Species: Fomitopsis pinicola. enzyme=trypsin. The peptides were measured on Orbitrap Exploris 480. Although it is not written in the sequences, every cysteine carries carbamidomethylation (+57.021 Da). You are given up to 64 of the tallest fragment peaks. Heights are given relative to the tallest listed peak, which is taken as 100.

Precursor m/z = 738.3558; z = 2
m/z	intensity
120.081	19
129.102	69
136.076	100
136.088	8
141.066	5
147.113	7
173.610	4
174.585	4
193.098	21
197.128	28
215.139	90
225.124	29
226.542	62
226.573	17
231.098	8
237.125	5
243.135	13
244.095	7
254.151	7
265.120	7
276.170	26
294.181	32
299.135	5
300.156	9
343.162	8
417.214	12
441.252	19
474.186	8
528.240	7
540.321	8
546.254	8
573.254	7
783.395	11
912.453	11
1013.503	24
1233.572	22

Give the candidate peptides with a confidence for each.
ELGYTEDQVFKF (99%)

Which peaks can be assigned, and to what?
120.081 is Imm-F | 136.076 is Imm-Y | 215.139 is a2 | 225.124 is b2-H2O | 231.098 is int TE | 237.125 is int YT-CO | 243.135 is b2 | 244.095 is int DQ | 265.120 is int YT | 276.170 is y2-H2O | 294.181 is y2 | 300.156 is b3 | 343.162 is int DQV | 441.252 is y3 | 474.186 is int TEDQ | 540.321 is y4 | 546.254 is b5-H2O | 783.395 is y6 | 912.453 is y7 | 1013.503 is y8 | 1233.572 is y10

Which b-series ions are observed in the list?
b2 and b3.

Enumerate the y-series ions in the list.
y2, y3, y4, y6, y7, y8 and y10.